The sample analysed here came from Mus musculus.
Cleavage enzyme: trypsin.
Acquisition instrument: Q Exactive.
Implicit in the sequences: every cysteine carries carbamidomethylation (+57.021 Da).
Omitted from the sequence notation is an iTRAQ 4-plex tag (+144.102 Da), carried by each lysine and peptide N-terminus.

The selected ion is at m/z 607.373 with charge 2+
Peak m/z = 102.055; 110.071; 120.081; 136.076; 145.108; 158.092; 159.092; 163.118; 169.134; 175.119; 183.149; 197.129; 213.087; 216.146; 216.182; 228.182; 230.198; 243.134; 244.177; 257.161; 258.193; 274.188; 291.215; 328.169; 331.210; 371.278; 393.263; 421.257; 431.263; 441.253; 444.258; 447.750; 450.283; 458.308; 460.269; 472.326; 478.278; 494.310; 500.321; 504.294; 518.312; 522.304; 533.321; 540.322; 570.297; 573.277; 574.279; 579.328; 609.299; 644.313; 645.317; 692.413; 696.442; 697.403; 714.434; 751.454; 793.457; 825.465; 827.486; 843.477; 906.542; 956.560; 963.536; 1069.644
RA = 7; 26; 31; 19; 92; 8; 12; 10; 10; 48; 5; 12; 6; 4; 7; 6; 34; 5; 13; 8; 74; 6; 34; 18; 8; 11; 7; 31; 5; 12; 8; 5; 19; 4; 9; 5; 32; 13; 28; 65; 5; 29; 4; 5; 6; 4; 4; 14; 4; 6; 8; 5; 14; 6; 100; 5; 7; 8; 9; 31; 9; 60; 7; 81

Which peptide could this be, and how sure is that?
{"LLEPVMIVR": "99%"}

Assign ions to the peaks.
imm(E) = 102.055; cleaved tag = 145.108; y(1)-NH3 = 158.092; y(1) = 175.119; a(1) = 230.198; y(2)-NH3 = 257.161; b(1) = 258.193; y(2) = 274.188; internal PVM = 328.169; b(2) = 371.278; internal PVMI = 441.253; a(3) = 472.326; b(3) = 500.321; y(4) = 518.312; internal PVMIV = 540.322; b(5) = 696.442; y(6)-NH3 = 697.403; y(6) = 714.434; y(7)-H2O = 825.465; b(6) = 827.486; y(7) = 843.477; y(8) = 956.560

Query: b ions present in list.
b1, b2, b3, b5 and b6.

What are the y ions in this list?
y1, y2, y4, y6, y7 and y8.

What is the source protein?
V-type proton ATPase subunit E 2 (Atp6v1e2, Q9D593), residues 127 to 135.